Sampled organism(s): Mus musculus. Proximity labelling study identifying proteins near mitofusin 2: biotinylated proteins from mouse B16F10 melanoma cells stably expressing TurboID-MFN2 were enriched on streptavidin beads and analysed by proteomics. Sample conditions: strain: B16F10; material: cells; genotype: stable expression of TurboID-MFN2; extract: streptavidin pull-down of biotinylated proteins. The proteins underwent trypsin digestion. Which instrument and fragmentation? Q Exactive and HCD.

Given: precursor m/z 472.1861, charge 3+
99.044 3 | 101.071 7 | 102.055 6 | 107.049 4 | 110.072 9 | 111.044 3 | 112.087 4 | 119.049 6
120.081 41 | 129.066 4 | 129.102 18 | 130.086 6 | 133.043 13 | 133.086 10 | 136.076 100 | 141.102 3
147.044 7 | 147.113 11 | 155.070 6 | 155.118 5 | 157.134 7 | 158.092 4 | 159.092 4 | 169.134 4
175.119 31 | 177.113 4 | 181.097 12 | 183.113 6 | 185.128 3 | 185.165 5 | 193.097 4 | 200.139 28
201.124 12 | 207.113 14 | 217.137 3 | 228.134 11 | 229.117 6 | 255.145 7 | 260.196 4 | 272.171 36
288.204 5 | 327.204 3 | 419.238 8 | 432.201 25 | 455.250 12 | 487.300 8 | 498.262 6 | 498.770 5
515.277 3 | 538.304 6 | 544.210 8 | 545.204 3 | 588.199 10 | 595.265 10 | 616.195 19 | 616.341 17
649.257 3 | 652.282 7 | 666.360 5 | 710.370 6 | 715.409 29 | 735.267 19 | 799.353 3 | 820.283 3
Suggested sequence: YQQGDFGYC[Carbamidomethyl]PR with an aluminium ion in place of three protons (+23.958 Da) (unlocalised) - highly likely
Measured neutral mass: 1413.536 Da
Fragment matches:
- 175.119: y1
- 272.171: y2
- 432.201: y3
- 595.265: y4
- 652.282: y5
- 799.353: y6
- 616.195: b5
- 820.283: b7
- 158.092: y1-NH3
- 255.145: y2-NH3
- 588.199: a5
- 101.071: imm Q
- 112.087: imm R-NH3
- 120.081: imm F
- 133.043: imm C(cam)
- 136.076: imm Y